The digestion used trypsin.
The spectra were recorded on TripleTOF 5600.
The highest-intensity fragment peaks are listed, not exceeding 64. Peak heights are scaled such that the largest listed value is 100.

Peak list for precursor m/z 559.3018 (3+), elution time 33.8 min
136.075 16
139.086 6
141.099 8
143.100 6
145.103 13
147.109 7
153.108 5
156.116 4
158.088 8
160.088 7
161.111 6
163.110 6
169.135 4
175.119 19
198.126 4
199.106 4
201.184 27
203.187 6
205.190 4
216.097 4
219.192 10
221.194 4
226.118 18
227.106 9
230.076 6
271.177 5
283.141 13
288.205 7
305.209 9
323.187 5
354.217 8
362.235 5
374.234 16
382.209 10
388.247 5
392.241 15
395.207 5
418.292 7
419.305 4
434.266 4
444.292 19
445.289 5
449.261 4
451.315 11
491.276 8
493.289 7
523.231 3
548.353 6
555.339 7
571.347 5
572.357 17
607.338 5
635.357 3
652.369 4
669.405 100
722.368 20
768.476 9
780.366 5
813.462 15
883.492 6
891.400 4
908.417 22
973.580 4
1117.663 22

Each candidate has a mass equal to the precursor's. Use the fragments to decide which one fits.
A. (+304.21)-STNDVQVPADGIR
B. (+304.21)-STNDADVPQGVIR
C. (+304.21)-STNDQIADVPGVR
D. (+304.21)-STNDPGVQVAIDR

Best fit: B

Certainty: confident, 99%
Labelled peaks:
175.119: y1 +R
288.205: y2 +I
444.292: y4 +GV
572.357: y5 +Q
669.405: y6 +P
768.476: y7 +V
883.492: y8 +D
395.207: y11^3 +NDA
392.241: b1 +(+304.21)-S
493.289: b2 +T
607.338: b3 +N
722.368: b4 +D
908.417: b6 +AD
271.177: y2-NH3
652.369: y6-NH3
891.400: b6-NH3
198.126: PQ-CO internal
216.097: TN internal
226.118: PQ internal
230.076: ND internal
283.141: PQG internal
382.209: VPQG internal